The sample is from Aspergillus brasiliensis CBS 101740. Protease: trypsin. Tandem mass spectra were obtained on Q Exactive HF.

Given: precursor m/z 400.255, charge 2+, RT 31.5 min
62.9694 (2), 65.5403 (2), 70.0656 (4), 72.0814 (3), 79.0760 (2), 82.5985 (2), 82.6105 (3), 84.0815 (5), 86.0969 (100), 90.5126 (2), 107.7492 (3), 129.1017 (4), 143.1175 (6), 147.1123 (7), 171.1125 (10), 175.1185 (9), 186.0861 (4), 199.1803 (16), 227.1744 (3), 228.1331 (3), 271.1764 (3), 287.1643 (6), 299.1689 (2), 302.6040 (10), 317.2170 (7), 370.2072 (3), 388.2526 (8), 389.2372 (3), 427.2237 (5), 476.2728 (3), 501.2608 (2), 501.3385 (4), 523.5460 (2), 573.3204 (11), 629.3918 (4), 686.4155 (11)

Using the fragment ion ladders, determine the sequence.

Since the precursor at m/z 400.255 has charge 2+, its neutral mass is 798.495 Da.

y ladder, read from the C-terminal end, beginning with water plus a proton (19.018):
y1 147.1123: +128.0945 = K
y3 317.2170: +170.1047 = a gap consistent with A + V, or G + L/I
y4 388.2526: +71.0356 = A
y5 501.3385: +113.0859 = L/I
y 629.3918: +128.0533 = a gap consistent with Q, or A + G
y 686.4155: +57.0237 = G
From the last y ion to the intact peptide (MH+): 113.09 = L/I

b ions in order from the N-terminus, measured from a proton (1.007):
b2 171.1125: +170.1052 = a gap consistent with A + V, or G + L/I
b3 228.1331: +57.0206 = G
b4 299.1689: +71.0358 = A

Together the steps give LGGALA{170.1047}K, with each open stretch written as its mass. Mass does not tell L from I, so L stands for either.

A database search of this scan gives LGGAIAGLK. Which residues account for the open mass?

170.1047: GL, 170.106 by calculation
Calculated mass 798.496 Da; observed 798.495 Da.

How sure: 99%
What each peak is:
y_1 147.1123
y_3 317.2170
y_4 388.2526
y_5 501.3385
y_7 629.3918
y_8 686.4155
b_2 171.1125
b_3 228.1331
b_4 299.1689
y_1-H2O 129.1017
a_2 143.1175
a_4 271.1764
internal GGA 186.0861
imm(K-NH3) 84.0815
imm(L/I) 86.0969